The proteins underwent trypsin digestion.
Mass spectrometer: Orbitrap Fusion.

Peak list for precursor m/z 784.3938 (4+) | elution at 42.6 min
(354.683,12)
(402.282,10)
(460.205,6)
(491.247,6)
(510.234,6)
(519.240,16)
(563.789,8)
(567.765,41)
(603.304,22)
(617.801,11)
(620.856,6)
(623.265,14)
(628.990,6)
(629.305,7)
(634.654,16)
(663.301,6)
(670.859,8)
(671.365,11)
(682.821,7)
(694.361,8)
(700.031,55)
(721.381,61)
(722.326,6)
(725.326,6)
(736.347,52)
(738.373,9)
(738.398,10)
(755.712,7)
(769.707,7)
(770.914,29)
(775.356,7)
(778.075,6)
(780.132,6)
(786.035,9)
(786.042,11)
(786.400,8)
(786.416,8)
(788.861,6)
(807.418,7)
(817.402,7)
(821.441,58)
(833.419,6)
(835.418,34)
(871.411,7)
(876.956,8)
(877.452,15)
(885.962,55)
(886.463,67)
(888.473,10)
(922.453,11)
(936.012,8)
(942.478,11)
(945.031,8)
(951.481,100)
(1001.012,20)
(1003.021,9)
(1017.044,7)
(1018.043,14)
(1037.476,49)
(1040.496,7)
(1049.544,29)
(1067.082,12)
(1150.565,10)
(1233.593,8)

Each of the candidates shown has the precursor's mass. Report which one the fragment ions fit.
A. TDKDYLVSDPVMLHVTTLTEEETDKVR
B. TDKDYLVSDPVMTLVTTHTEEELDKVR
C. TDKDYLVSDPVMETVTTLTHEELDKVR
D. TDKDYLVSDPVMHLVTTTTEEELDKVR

TDKDYLVSDPVMETVTTLTHEELDKVR, listed as C.

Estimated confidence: 99%
Interpreted peaks: 402.282 -> y3+, 460.205 -> b4+, 491.247 -> internal-DYLV, 510.234 -> b9-H2O++, 519.240 -> b9++, 563.789 -> y9++, 567.765 -> b10++, 623.265 -> b5+, 634.654 -> y16+++, 670.859 -> y11++, 671.365 -> y11++ 13C, 682.821 -> b12++, 700.031 -> y18+++, 721.381 -> y12++, 736.347 -> b6+, 738.373 -> y19+++, 770.914 -> y13++, 780.132 -> precursor-NH3++++, 788.861 -> b14-H2O++, 807.418 -> a7+, 817.402 -> b7-H2O+, 821.441 -> y14++, 835.418 -> b7+, 876.956 -> y15-H2O++, 877.452 -> y15-NH3++, 885.962 -> y15++, 886.463 -> y15++ 13C, 888.473 -> y7+, 922.453 -> b8+, 942.478 -> y16-H2O++, 951.481 -> y16++, 1001.012 -> y17++, 1037.476 -> b9+, 1049.544 -> y18++, 1150.565 -> y20++, 1233.593 -> b11+